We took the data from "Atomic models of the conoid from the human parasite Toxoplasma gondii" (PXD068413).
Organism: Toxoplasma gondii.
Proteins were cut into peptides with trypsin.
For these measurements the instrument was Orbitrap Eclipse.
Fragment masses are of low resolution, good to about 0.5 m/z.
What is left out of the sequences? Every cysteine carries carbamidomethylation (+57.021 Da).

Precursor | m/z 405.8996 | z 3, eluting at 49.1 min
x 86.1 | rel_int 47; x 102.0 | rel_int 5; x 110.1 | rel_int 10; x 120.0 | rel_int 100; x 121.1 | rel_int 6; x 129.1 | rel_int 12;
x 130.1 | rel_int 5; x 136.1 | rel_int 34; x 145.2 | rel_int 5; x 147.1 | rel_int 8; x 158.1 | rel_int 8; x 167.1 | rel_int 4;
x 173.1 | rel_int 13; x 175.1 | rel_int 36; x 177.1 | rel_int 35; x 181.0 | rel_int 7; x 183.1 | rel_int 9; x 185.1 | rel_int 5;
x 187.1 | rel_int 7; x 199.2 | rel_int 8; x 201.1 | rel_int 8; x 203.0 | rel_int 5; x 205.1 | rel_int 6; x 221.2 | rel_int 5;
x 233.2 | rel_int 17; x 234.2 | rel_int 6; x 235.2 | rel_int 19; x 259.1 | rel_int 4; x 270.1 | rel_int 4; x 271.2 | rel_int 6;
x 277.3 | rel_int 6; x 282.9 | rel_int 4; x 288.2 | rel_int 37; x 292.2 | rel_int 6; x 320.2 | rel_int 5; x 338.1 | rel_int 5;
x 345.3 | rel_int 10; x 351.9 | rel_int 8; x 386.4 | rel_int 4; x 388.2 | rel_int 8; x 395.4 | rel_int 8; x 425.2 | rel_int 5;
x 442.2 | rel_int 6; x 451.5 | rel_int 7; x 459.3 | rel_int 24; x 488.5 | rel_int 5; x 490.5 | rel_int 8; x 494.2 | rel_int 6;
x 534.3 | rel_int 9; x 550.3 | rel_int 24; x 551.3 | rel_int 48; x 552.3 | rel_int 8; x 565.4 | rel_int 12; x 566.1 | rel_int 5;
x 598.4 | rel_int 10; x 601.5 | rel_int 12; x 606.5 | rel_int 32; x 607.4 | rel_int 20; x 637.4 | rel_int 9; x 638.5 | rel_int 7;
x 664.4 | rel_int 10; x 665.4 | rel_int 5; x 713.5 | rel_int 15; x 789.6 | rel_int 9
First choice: LSLLSHAATFR 0.98
Formula: C55H90N16O15
Calculated mass: 1214.6772 Da
Mass error: -0.2 ppm
Cleavages seen: 6 of 10
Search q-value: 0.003
Source protein: Uncharacterized protein (TGME49_314265, S8G2Q6)
Species: Toxoplasma gondii
Observed mass: 1214.677 Da
Residues whose order the peaks leave open: L1-S2, A8-F10
Identified fragments: 86.1 [immonium L/I] | 110.1 [immonium H] | 120.0 [immonium F] | 173.1 [a2] | 175.1 [y1] | 183.1 [b2-H2O] | 201.1 [b2] | 235.2 [y6+++] | 351.9 [y6++] | 388.2 [b8-H2O++] | 395.4 [y7++] | 494.2 [y4] | 565.4 [y5] | 789.6 [y7]